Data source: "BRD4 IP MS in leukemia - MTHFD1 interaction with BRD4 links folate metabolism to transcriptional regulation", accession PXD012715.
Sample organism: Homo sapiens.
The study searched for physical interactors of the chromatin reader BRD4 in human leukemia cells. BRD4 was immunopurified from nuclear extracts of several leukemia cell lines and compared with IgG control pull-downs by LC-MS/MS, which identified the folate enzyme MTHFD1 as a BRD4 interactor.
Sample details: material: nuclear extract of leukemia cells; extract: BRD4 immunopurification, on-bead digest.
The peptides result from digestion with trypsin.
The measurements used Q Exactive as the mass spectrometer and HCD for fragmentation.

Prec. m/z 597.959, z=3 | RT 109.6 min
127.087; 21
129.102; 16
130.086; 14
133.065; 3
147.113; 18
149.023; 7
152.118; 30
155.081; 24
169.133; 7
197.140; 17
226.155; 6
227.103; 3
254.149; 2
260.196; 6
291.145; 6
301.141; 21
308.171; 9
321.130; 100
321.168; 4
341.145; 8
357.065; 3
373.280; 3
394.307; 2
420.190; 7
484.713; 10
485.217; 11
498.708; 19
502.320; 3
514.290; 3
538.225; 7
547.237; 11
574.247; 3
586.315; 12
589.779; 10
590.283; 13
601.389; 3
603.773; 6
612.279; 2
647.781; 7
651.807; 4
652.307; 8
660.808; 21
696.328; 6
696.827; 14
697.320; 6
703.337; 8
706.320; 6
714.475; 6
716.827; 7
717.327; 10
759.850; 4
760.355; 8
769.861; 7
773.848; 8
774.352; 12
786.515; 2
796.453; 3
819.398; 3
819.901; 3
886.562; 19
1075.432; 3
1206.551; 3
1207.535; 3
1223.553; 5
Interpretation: GPVFAPPYEPLPENVK + a calcium ion in place of two protons (+37.947 Da) (site open)
Probability: 90%
Organism: Homo sapiens | Observed mass: 1790.855 Da
Annotation:
  147.113 y1
  586.315 y5
  796.453 y7
  1223.553 y10
  612.279 y10²⁺
  660.808 y11²⁺
  696.328 y12²⁺
  769.861 y13²⁺
  819.398 y14²⁺
  155.081 b2
  254.149 b3
  1206.551 b11
  129.102 y1-H2O
  130.086 y1-NH3
  603.773 y10-NH3²⁺
  651.807 y11-H2O²⁺
  127.087 a2
  226.155 a3
  341.145 internal PEN
  819.901 y14²⁺+i